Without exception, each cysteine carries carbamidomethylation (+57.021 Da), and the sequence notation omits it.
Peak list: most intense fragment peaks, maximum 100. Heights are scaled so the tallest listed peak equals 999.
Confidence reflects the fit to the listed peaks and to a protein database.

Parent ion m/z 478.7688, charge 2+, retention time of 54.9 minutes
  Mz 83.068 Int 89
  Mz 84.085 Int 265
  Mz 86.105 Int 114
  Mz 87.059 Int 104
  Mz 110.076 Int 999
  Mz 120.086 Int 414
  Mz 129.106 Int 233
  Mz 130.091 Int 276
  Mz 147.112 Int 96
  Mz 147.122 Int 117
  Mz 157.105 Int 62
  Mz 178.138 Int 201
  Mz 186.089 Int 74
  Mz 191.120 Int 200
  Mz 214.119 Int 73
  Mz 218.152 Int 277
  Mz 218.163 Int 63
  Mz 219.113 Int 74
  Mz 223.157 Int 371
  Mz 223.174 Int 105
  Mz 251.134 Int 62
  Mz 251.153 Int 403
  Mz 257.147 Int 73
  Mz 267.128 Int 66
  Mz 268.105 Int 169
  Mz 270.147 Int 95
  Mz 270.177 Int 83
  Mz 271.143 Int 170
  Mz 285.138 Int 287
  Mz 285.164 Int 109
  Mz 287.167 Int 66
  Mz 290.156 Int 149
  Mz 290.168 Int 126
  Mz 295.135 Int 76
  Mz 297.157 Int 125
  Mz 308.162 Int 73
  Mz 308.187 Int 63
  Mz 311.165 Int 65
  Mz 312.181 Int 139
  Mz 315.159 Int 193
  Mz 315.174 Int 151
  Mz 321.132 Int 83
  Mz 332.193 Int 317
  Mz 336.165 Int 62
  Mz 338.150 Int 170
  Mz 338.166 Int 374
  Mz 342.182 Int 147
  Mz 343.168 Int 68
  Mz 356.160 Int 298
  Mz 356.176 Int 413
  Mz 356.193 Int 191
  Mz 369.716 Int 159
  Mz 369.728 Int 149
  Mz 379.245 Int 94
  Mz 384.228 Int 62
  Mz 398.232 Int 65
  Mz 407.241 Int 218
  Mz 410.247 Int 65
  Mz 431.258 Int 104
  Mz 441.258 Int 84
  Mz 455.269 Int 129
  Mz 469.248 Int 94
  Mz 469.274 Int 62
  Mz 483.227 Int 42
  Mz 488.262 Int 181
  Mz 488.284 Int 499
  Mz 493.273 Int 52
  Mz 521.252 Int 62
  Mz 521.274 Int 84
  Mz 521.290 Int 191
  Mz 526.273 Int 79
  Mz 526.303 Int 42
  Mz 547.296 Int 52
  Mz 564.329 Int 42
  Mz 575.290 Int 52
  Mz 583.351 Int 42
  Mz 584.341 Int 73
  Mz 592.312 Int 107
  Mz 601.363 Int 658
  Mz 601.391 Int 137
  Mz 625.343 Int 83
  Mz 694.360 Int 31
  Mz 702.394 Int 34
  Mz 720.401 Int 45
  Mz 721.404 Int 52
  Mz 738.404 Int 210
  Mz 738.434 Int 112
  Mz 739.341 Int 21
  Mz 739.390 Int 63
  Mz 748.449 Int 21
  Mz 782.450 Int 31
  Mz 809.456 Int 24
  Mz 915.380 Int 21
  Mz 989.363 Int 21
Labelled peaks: 147.11 is y1 +K | 218.15 is y2 +A | 332.19 is y3 +N | 431.26 is y4 +V | 488.28 is y5 +G | 601.36 is y6 +L | 738.43 is y7 +H | 369.72 is y7²⁺ | 219.11 is b2 +AF | 356.18 is b3 +H | 469.25 is b4 +L | 526.27 is b5 +G | 625.34 is b6 +V | 739.39 is b7 +N | 584.34 is y6-NH3 | 721.40 is y7-NH3 | 338.17 is b3-H2O | 191.12 is a2 | 441.26 is a4 | 407.24 is int. HLGV
Proposed peptide: AFHLGVNAK
Chance of being right: 99%
Chemical formula: C44H69N13O11; Calculated monoisotopic mass: 955.5240 Da; Share of listed intensity explained: 30%; Source protein: Beta sliding clamp (dnaN, O25242); Residues: 315-323; Order not shown by the fragments: A1-F2

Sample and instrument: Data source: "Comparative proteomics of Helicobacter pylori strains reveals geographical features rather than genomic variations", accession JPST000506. Conditions of this sample: organism: Helicobacter pylori. The enzyme used for digestion was trypsin.